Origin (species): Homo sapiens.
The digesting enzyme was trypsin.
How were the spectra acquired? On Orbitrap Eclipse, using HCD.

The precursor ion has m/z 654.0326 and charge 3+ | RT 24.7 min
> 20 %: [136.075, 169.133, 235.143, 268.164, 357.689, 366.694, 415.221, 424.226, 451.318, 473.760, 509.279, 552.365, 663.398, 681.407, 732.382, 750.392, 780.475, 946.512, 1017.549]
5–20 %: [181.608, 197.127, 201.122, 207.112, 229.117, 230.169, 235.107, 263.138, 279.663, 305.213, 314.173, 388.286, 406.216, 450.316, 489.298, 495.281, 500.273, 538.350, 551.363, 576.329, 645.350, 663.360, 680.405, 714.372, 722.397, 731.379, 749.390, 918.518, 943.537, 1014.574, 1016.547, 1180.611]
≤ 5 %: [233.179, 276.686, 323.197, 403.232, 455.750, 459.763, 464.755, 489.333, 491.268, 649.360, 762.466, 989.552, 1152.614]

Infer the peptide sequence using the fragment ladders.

In neutral form, the 3+ precursor at m/z 654.0326 has a mass of 1959.076 Da.

Start at 19.018 (water plus a proton) and follow the y series from the C-terminus:
y1 451.318: +432.300 = K(+304.21)
y2 552.365: +101.047 = T
y3 681.407: +129.042 = E
y4 780.475: +99.068 = V
y5 943.537: +163.062 = Y
y6 1014.574: +71.037 = A
Remaining mass between the last y ion and MH+: 945.51 = a stretch of undetermined residues

b ladder (N-terminus first), start = proton (1.007):
b2 489.298: +488.291 = a gap, perhaps P + S, after taking off the terminal +304.21
b3 576.329: +87.031 = S
b4 663.360: +87.031 = S
b5 750.392: +87.032 = S
b7 946.512: +196.120 = a gap, perhaps P + V
b8 1017.549: +71.037 = A
b9 1180.611: +163.062 = Y

These singly charged ions give only part of the sequence: <488.291>SSS<196.120>AYVETK[+304.2071].

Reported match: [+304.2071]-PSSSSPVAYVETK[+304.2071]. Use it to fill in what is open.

- [+304.2071]-PS: calculated 488.292, observed 488.291
- PV: calculated 196.121, observed 196.120
Whole peptide: calculated 1959.081 Da, measured 1959.076.

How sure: 99%
Annotated peaks:
136.075  immonium Y
169.133  int(PV-CO)
197.127  int(PV)
201.122  int(VE-CO)
207.112  int(AY-CO)
229.117  int(VE)
235.107  int(AY)
235.143  int(YV-CO)
263.138  int(YV)
268.164  int(PVA)
276.686  y2²⁺
305.213  tag ion
451.318  y1
489.298  b2
491.268  y11³⁺
552.365  y2
576.329  b3
645.350  b4-H2O
649.360  y9²⁺
663.360  b4
663.398  y3-H2O
681.407  y3
722.397  a5
732.382  b5-H2O
750.392  b5
762.466  y4-H2O
780.475  y4
918.518  a7
943.537  y5
946.512  b7
989.552  a8
1014.574  y6
1017.549  b8
1152.614  a9
1180.611  b9